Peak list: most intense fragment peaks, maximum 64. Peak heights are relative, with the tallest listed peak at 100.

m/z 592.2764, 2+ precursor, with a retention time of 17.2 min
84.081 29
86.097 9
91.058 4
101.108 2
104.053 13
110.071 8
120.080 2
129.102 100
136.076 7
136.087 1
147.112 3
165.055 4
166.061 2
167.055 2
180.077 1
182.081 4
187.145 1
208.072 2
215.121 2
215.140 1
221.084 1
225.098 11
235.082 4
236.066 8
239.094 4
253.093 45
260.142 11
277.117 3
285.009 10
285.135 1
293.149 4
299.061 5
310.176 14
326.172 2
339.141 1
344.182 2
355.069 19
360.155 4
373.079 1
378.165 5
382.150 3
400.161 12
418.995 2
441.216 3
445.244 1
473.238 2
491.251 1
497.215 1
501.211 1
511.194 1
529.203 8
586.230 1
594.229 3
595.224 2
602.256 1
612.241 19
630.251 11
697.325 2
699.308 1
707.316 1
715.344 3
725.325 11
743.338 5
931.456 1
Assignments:
- 84.081: K-NH3 immonium
- 86.097: L/I immonium
- 101.108: K immonium
- 104.053: M immonium
- 110.071: H immonium
- 120.080: F immonium
- 136.076: Y immonium
- 182.081: y(1)
- 187.145: internal TI-CO
- 215.140: internal TI
- 225.098: a(2)
- 235.082: b(2)-H2O
- 253.093: b(2)
- 260.142: internal MK
- 277.117: internal FE
- 285.135: internal HF
- 293.149: y(2)-NH3
- 310.176: y(2)
- 326.172: internal ETI-H2O
- 344.182: internal ETI
- 360.155: internal FET-H2O
- 378.165: internal FET
- 382.150: b(3)-H2O
- 400.161: b(3)
- 441.216: y(3)
- 491.251: internal FETI
- 501.211: a(4)
- 511.194: b(4)-H2O
- 529.203: b(4)
- 602.256: a(5)
- 612.241: b(5)-H2O
- 630.251: b(5)
- 715.344: a(6)
- 725.325: b(6)-H2O
- 743.338: b(6)
- 931.456: y(7)
Peptide call: DHFETIMKY
Confidence: almost certain, 99%
Modified residues: none | Precursor error: +0.3 ppm | Source protein: Bifunctional glutamate/proline--tRNA ligase (EPRS1, P07814) | Taxon: Homo sapiens | Neutral mass: 1182.538 Da | Order not fixed by the main ion series: D1-H2

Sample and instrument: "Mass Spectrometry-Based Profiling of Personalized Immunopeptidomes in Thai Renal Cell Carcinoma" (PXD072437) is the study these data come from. This one is from Homo sapiens. Sample details: material: kidney tumour tissue; clinical group: renal cell carcinoma; extract: HLA class I immunopeptides (W6/32 immunoprecipitation); fraction: 3. The spectra come from peptides that were not subjected to protease digestion. The peptides were measured on Q Exactive HF.